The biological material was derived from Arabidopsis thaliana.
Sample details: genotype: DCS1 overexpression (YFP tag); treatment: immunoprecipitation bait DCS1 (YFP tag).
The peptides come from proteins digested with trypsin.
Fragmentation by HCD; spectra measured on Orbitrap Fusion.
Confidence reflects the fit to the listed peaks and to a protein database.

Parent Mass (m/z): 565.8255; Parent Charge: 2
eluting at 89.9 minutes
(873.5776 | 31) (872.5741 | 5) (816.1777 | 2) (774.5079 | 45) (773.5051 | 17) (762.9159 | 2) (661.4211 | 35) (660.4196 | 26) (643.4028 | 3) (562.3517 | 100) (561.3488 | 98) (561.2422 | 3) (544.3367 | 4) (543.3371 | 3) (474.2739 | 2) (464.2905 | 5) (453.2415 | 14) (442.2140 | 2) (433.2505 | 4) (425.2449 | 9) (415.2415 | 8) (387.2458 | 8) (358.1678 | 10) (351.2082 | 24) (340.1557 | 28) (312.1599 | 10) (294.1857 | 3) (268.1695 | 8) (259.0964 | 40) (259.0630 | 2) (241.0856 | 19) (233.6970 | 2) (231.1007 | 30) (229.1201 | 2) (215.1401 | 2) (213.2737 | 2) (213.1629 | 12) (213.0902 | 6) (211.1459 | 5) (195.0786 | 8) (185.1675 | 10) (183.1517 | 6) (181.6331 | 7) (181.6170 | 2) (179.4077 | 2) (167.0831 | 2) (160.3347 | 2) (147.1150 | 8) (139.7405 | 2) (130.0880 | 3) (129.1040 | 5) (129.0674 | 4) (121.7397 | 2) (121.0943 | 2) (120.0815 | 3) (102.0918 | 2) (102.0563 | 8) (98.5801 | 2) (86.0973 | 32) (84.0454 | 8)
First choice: EEVLVPIGFK
Posterior probability: 99%
PTMs: none
Theoretical neutral mass: 1129.6383 Da
Order not shown by the fragments: none
Peak annotations:
immonium E-H2O: 84.0454
immonium L/I: 86.0973
a1: 102.0563
immonium F: 120.0815
y1-H2O: 129.1040
y1-NH3: 130.0880
y1: 147.1150
internal PI-CO: 183.1517
internal VL-CO: 185.1675
internal PI: 211.1459
internal VL: 213.1629
internal EV: 229.1201
a2: 231.1007
b2-H2O: 241.0856
b2: 259.0964
internal PIG: 268.1695
y2: 294.1857
b3-H2O: 340.1557
y3: 351.2082
b3: 358.1678
internal PIGF: 415.2415
b4-H2O: 453.2415
y4: 464.2905
y5: 561.3488
y6: 660.4196
y7: 773.5051
y8: 872.5741